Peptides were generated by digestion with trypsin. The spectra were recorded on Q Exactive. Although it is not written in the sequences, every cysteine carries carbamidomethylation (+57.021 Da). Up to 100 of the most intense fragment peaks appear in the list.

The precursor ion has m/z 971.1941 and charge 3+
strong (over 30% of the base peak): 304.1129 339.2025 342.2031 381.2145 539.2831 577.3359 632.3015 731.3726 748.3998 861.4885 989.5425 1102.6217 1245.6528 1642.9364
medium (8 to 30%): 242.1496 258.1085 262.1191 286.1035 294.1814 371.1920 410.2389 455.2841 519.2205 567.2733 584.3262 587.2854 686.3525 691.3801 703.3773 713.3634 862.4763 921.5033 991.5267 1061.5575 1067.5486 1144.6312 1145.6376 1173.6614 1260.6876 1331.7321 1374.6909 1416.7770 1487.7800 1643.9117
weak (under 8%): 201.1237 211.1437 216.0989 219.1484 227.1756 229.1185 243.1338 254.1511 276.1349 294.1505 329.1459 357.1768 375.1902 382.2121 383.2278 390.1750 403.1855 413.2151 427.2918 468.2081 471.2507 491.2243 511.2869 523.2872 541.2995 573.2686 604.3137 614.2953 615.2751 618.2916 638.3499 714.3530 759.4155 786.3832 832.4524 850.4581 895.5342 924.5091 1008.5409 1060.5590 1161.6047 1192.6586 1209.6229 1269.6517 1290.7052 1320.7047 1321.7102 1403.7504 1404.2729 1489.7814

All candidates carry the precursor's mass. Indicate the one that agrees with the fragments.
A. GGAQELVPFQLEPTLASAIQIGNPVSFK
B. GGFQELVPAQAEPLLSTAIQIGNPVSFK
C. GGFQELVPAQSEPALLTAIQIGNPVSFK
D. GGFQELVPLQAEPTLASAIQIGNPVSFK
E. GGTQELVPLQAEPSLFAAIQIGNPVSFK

Candidate D, GGFQELVPLQAEPTLASAIQIGNPVSFK. Matched b and y ions per candidate: 13 for A, 14 for B, 14 for C, 18 for D and 11 for E.

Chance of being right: 0.99
Peaks accounted for: y2 = 294.1814, y3 = 381.2145, y5 = 577.3359, y6 = 691.3801, y7 = 748.3998, y8 = 861.4885, y9 = 989.5425, y10 = 1102.6217, y11 = 1173.6614, y12 = 1260.6876, y13 = 1331.7321, y16 = 1642.9364, b3 = 262.1191, b4 = 390.1750, b5 = 519.2205, b6 = 632.3015, b7 = 731.3726, b12 = 1269.6517, b6-H2O = 614.2953, b6-NH3 = 615.2751, b7-H2O = 713.3634, b7-NH3 = 714.3530, a5 = 491.2243, a6 = 604.3137, a7 = 703.3773, internal PL = 211.1437, internal LQ = 242.1496, internal EL = 243.1338, internal QE = 258.1085, internal FQ = 276.1349, internal QAE = 329.1459, internal PLQ = 339.2025, internal ELV = 342.2031, internal QEL = 371.1920, internal IGNP = 382.2121, internal PTLA = 383.2278, internal PLQA = 410.2389, internal QIGN = 413.2151, internal PLQAE = 539.2831, internal PTLASA = 541.2995